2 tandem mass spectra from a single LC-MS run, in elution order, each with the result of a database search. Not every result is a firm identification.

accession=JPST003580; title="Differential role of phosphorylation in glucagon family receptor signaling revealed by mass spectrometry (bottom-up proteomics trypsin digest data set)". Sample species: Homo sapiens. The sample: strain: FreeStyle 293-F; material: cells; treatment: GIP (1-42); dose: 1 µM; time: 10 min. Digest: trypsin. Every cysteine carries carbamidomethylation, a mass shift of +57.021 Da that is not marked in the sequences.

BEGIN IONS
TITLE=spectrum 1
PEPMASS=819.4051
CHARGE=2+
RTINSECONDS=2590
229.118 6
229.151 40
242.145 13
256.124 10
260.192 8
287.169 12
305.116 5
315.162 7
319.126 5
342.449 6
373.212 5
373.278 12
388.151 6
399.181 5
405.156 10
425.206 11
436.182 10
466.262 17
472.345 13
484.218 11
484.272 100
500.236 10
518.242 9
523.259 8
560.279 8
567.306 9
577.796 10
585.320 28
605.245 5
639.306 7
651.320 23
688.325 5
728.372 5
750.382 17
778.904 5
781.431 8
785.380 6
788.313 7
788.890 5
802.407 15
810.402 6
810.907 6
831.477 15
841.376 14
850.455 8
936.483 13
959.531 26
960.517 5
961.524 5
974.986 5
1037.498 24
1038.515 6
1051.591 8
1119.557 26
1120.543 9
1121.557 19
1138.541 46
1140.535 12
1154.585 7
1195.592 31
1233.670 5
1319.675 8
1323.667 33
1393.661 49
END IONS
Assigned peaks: no assignments
Proposed peptides: no confident match

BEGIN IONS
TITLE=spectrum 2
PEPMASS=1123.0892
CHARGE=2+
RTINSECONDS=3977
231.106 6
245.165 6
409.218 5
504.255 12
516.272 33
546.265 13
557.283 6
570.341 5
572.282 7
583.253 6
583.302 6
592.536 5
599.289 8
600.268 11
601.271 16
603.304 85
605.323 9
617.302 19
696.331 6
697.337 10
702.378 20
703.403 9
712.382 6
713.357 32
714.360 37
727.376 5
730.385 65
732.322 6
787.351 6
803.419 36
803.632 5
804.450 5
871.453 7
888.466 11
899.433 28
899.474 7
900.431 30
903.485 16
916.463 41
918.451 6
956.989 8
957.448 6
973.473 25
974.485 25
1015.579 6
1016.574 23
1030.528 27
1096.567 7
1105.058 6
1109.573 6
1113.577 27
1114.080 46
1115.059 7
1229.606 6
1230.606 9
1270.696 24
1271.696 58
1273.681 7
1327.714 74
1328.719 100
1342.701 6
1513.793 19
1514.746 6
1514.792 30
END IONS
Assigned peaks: no assignments
Proposed peptides: unknown